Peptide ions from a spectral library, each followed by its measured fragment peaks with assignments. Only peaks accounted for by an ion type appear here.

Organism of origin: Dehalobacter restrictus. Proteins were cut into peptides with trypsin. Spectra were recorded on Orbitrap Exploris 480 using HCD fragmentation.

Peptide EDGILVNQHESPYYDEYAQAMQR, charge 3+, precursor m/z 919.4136
704.35 [1000] [y6]; 867.41 [790] [y7]; 1111.48 [743] [y9]; 633.31 [671] [y5]; 136.08 [631] [imm Y]
302.10 [593] [b3]; 505.26 [585] [y4]; 996.46 [511] [y8]; 227.07 [454] [b2-H2O]; 1274.55 [406] [y10]
397.17 [397] [b4-H2O]; 1534.66 [382] [y12]; 387.19 [336] [a4]; 175.12 [324] [y1]; 1171.53 [308] [y19++]
434.22 [301] [y3]; 415.18 [274] [b4]; 245.08 [269] [b2]; 1621.70 [232] [y13]; 1204.56 [214] [b11-H2O]
510.26 [211] [b5-H2O]; 233.13 [206] [int PY-CO]; 284.09 [187] [b3-H2O]; 944.40 [179] [y15++]; 1222.57 [176] [b11]
303.18 [167] [y2]; 110.07 [162] [imm H]; 509.21 [161] [int NQHE]; 1065.45 [159] [y17++]; 539.21 [148] [int PYYD]
1114.99 [136] [y18++]; 528.27 [132] [b5]; 261.12 [129] [int PY]; 1437.61 [124] [y11]; 1163.02 [121] [y19-NH3++]
408.14 [106] [int YDE]; 354.14 [103] [int HES]; 1750.74 [100] [y14]; 500.27 [100] [a5]; 616.29 [98] [y5-NH3]
217.08 [96] [a2]; 286.14 [94] [int DGI]; 267.11 [92] [int HE]; 284.20 [82] [int GIL]; 279.10 [81] [int YD]
380.17 [76] [int NQH]; 1464.68 [68] [b13-H2O]; 1482.69 [68] [b13]; 1056.94 [66] [y17-NH3++]; 687.32 [64] [y6-NH3]
1106.48 [60] [y18-NH3++]; 668.25 [59] [int PYYDE]; 1256.57 [58] [y21++]; 999.93 [57] [y16-NH3++]; 479.24 [57] [int VNQH]
213.16 [57] [int LV]
P(correct): 99%

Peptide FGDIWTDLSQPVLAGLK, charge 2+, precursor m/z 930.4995
320.12 [1000] [b3]; 697.46 [635] [y7]; 405.21 [431] [a4]; 1241.71 [404] [y12]; 120.08 [337] [imm F]
912.55 [335] [y9]; 1140.66 [274] [y11]; 1427.79 [256] [y13]; 159.09 [218] [imm W]; 388.26 [207] [y4]
501.34 [192] [y5]; 1025.63 [179] [y10]; 317.22 [158] [y3]; 201.12 [126] [int LS]; 433.21 [126] [b4]
619.29 [125] [b5]; 147.11 [120] [y1]; 591.29 [118] [a5]; 129.10 [102] [y1-H2O]; 808.49 [101] [y8-NH3]
205.10 [86] [b2]; 403.16 [79] [int WTD]; 825.52 [70] [y8]; 516.25 [59] [int DIWT]; 197.13 [56] [int PV]
300.17 [53] [int IW]; 169.13 [53] [int PV-CO]; 381.25 [52] [int PVLA]; 216.10 [49] [int SQ]; 310.21 [47] [int PVL]
472.22 [46] [int GDIW]; 286.14 [43] [int GDI]; 1409.79 [42] [y13-H2O]; 260.20 [41] [y2]; 720.34 [40] [b6]
288.13 [40] [int WT]; 1223.70 [39] [y12-H2O]; 229.12 [38] [int DI]; 177.10 [37] [a2]
P(correct): 99%